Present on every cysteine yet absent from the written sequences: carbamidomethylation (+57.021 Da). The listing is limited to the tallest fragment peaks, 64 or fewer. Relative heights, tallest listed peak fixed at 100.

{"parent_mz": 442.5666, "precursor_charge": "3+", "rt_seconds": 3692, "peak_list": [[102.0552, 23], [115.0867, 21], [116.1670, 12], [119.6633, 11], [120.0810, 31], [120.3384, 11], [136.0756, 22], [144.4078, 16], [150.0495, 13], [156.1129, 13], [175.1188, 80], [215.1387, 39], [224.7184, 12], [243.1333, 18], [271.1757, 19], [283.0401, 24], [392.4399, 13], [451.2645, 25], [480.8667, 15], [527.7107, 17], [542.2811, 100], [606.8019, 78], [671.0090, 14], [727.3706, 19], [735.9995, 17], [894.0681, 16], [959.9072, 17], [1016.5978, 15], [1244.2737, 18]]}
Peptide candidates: {"LEAERFEYLR": "very strong"}
Modified residues: none
Monoisotopic mass: 1324.6776 Da
Error: +0.3 ppm
Cleavages seen: 5 of 9
Source protein: Serine--tRNA ligase, cytoplasmic (SARS1, A0A671UBC4)
Residues: 166-175
Species: Sparus aurata
Observed mass: 1324.678 Da
Assignments:
102.0552 → imm(E)
120.0810 → imm(F)
136.0756 → imm(Y)
175.1188 → y1
215.1387 → a2
243.1333 → b2
271.1757 → y2-NH3
451.2645 → y3
542.2811 → y8++
606.8019 → y9++
727.3706 → y5

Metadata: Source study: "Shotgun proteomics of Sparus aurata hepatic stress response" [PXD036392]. Taxon: Sparus aurata. Sample conditions: material: liver; trial: net handling; time: 45 days. For digestion, trypsin was used. The instrument used was Q Exactive.